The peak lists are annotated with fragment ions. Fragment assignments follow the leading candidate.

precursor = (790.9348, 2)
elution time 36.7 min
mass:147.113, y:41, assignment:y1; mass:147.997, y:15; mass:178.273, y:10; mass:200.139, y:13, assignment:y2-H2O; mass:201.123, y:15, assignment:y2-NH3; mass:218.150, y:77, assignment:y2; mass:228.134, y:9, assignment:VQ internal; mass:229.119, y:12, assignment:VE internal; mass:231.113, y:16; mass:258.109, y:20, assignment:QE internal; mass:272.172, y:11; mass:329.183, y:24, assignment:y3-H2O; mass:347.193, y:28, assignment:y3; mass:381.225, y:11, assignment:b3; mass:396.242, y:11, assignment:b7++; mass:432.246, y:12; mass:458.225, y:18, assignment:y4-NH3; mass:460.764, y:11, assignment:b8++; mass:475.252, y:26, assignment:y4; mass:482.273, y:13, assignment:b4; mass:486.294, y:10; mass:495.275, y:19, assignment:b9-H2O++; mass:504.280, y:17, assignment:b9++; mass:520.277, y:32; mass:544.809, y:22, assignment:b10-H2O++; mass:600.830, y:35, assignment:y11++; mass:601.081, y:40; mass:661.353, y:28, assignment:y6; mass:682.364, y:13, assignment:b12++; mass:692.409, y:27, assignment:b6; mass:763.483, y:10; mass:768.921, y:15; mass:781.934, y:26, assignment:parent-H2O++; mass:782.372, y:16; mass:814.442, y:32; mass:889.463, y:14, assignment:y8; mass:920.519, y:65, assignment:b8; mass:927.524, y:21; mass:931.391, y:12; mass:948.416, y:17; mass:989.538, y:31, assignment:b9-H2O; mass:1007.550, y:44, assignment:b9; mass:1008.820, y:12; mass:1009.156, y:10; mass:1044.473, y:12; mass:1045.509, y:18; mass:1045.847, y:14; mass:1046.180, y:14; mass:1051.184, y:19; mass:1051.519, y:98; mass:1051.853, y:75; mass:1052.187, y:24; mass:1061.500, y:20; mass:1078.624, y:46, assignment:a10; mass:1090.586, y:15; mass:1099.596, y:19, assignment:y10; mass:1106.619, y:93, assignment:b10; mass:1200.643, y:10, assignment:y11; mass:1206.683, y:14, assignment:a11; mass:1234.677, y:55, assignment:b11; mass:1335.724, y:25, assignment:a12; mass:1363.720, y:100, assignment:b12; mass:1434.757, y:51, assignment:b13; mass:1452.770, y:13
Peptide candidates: {"(-17.03)-QIRTPLVESVQEAK": "99%"}
Calculated mass: 1579.8570 Da | Share of listed intensity explained: 64% | Cleavages seen: 10 of 13 | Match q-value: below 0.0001 | Order not fixed by the main ion series: Q1-R3, P5-L6

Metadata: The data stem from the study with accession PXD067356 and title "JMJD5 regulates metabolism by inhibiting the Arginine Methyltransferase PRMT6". Organisms in this study: Homo sapiens and Mus musculus. The sample: genotype: JMJD5 wild type. The peptides result from digestion with trypsin. Acquired on Orbitrap Fusion Lumos with HCD.